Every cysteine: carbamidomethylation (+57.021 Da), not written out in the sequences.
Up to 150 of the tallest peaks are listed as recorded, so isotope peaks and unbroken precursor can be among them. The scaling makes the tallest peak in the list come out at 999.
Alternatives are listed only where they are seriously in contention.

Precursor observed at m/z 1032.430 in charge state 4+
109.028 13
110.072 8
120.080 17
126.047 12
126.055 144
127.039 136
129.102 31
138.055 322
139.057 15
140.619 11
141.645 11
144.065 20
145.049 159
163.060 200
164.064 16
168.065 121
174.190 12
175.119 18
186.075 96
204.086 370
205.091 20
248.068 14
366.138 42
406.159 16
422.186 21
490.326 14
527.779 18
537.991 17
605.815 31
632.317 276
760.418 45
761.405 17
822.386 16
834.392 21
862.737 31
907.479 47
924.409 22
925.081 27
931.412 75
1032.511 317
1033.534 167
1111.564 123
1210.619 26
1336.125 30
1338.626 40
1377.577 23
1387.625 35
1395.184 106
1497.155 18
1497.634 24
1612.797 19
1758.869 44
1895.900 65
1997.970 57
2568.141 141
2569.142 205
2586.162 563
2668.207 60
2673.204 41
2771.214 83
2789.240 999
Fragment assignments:
m/z 175.119: y1 +R
m/z 422.186: y3 +SC
m/z 632.317: y5 +PI
m/z 760.418: y6 +K
m/z 907.479: y7 +F
m/z 527.779: y8^2 +F
m/z 1111.564: y9 +G
m/z 1210.619: y10 +V
m/z 605.815: y10^2
m/z 1758.869: y15
m/z 1895.900: y16 +H
m/z 138.055: oxonium HexNAc fragment
m/z 144.065: oxonium HexNAc fragment
m/z 168.065: oxonium HexNAc-2H2O
m/z 186.075: oxonium HexNAc-H2O
m/z 204.086: oxonium HexNAc
m/z 366.138: oxonium HexHexNAc
m/z 862.737: Y0^3
m/z 2586.162: Y0
m/z 2789.240: Y1
m/z 248.068: internal SC
m/z 120.080: immonium F
m/z 139.057: oxonium HexNAc fragment isotope
m/z 205.091: oxonium HexNAc isotope
Proposed sequence: DSSGN[Glycan:HexNAc2Hex7]ETHFTGNEVGFFKPISCR [very likely, 90%]
Modifications: an N-glycan of composition HexNAc2Hex7 on N5
Formula: C169H260N34O83S
Calculated mass: 4125.6890 Da
Share of listed intensity explained: 59%
Neutral mass: 4125.691 Da
Stretches of unproven order: D1-T7, F9-E13, P19-I20, S21-C22

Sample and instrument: Enzyme used for proteolysis: trypsin. The instrument used was Orbitrap Fusion Lumos.